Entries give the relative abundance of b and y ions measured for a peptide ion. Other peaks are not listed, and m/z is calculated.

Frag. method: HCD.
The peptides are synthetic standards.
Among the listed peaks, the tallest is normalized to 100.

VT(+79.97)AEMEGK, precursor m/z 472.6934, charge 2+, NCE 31
-----
mz = 147.113, intensity = 38, label = y1+
mz = 204.134, intensity = 89, label = y2+
mz = 281.090, intensity = 13, label = b2+
mz = 333.177, intensity = 47, label = y3+
mz = 464.217, intensity = 100, label = y4+
mz = 593.260, intensity = 86, label = y5+
mz = 664.297, intensity = 100, label = y6+
mz = 845.311, intensity = 9, label = y7+
-----

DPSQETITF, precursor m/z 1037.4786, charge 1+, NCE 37
-----
mz = 166.086, intensity = 12, label = y1+
mz = 213.087, intensity = 100, label = b2+
mz = 267.134, intensity = 24, label = y2+
mz = 300.119, intensity = 68, label = b3+
mz = 428.178, intensity = 95, label = b4+
mz = 557.220, intensity = 44, label = b5+
mz = 658.268, intensity = 32, label = b6+
-----

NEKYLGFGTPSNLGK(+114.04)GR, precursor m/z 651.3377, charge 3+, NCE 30
-----
mz = 175.119, intensity = 5, label = y1+
mz = 232.140, intensity = 8, label = y2+
mz = 244.093, intensity = 16, label = b2+
mz = 266.154, intensity = 2, label = y4++
mz = 322.696, intensity = 4, label = y5++
mz = 372.188, intensity = 6, label = b3+
mz = 379.717, intensity = 2, label = y6++
mz = 423.233, intensity = 2, label = y7++
mz = 455.227, intensity = 3, label = b8++
mz = 471.759, intensity = 100, label = y8++
mz = 474.278, intensity = 7, label = y3+
mz = 505.751, intensity = 3, label = b9++
mz = 522.283, intensity = 7, label = y9++
mz = 531.300, intensity = 76, label = y4+
mz = 535.251, intensity = 13, label = b4+
mz = 644.384, intensity = 26, label = y5+
mz = 648.335, intensity = 15, label = b5+
mz = 652.839, intensity = 2, label = y12++
mz = 705.357, intensity = 11, label = b6+
mz = 711.357, intensity = 4, label = b13++
mz = 758.427, intensity = 34, label = y6+
mz = 845.459, intensity = 47, label = y7+
mz = 852.425, intensity = 10, label = b7+
mz = 854.960, intensity = 5, label = y15++
mz = 909.446, intensity = 16, label = b8+
mz = 942.512, intensity = 91, label = y8+
mz = 1010.494, intensity = 21, label = b9+
mz = 1100.581, intensity = 5, label = y10+
-----